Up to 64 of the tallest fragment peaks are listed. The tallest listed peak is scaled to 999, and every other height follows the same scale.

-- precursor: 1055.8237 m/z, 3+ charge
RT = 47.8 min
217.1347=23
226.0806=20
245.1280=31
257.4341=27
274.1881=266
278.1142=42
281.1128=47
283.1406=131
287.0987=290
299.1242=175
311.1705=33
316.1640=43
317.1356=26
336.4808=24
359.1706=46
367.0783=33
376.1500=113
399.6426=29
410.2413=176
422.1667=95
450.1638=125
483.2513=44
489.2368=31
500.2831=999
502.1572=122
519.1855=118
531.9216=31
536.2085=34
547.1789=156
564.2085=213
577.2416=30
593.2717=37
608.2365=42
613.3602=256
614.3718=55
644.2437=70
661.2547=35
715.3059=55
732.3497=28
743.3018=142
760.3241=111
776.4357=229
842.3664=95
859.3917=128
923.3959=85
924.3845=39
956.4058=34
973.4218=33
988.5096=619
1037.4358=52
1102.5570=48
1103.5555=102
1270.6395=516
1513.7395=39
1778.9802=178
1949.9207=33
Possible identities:
- [Carbamidomethyl]-GGDYNPVVNPFAYNSNEPANPDYIPEVR (confidence 0.60)
- GGD[Carbamidomethyl]YNPVVNPFAYNSNEPANPDYIPEVR (confidence 0.10)
Neutral mass: 3164.449 Da
Peak annotations, taking the likeliest candidate:
y4 500.28
y8 988.51
y11 1270.64
b3 287.10
y2 274.19
y5 613.36
y6 776.44
b5 564.21
internal NPVV 410.24
b5-NH3 547.18
b7-NH3 743.30
internal PAN 283.14
b8 859.39
b4 450.16
internal PDY 376.15
b7 760.32
b8-NH3 842.37
a4 422.17
b6-NH3 644.24
y5 iso1 614.37
y9 1102.56
internal NPF 359.17
y4-NH3 483.25
internal PFA 316.16
internal YN 278.11
y13 1513.74
internal PFAYN 593.27
b6 661.25
b9-NH3 956.41
a5 536.21
b9 973.42
internal NPV 311.17
internal PF 245.13
internal PDYI 489.24
internal PF-CO 217.13

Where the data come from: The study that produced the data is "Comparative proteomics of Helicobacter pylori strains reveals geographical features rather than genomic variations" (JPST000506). Sample conditions: organism: Helicobacter pylori. Protein digestion was performed with trypsin.